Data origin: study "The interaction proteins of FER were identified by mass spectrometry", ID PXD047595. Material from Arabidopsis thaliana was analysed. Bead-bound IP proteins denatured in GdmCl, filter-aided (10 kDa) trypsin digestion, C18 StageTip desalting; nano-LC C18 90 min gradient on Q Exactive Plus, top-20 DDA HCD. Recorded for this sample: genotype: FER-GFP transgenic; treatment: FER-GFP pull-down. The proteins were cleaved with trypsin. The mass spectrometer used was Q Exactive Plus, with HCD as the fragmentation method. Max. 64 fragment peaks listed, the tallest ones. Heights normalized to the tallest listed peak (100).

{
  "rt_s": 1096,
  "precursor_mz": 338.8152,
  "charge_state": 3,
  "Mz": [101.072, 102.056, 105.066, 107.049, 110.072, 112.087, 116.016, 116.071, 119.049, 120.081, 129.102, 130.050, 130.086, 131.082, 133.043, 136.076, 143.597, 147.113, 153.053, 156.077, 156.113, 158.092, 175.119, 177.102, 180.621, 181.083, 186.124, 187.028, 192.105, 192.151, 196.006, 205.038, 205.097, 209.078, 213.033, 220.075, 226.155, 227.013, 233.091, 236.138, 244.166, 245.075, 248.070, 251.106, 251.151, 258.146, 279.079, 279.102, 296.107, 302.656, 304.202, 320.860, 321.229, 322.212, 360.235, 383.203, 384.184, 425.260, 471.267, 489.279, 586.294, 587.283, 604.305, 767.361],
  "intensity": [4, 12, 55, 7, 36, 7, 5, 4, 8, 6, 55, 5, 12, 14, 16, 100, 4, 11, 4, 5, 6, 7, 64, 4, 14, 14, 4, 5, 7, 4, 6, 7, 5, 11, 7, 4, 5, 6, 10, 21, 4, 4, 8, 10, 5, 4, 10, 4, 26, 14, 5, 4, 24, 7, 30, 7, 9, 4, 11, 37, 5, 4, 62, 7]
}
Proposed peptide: SC(+57.02)YDEGKR
Estimated confidence: almost certain, 99%
Modifications: carbamidomethylation on C2; Chemical formula: C40H63N13O16S; Theoretical neutral mass: 1013.4236 Da; Precursor error: +0.1 ppm; Bonds covered: 5 of 7; Neutral mass: 1013.424 Da; Residues whose order the peaks leave open: S1-C2, G6-K7
Ion assignments: 136.076: Imm-Y, 175.119: y1, 604.305: y5, 489.279: y4, 360.235: y3, 236.138: y4-H2O(2+), 133.043: Imm-C(cam), 180.621: y3(2+), 302.656: y5(2+), 102.056: Imm-E, 471.267: y4-H2O, 384.184: y6(2+), 248.070: b2, 158.092: y1-NH3, 767.361: y6, 112.087: Imm-R-NH3, 586.294: y5-H2O, 186.124: int GK, 143.597: y2-NH3(2+), 220.075: a2, 245.075: int DE, 587.283: y5-NH3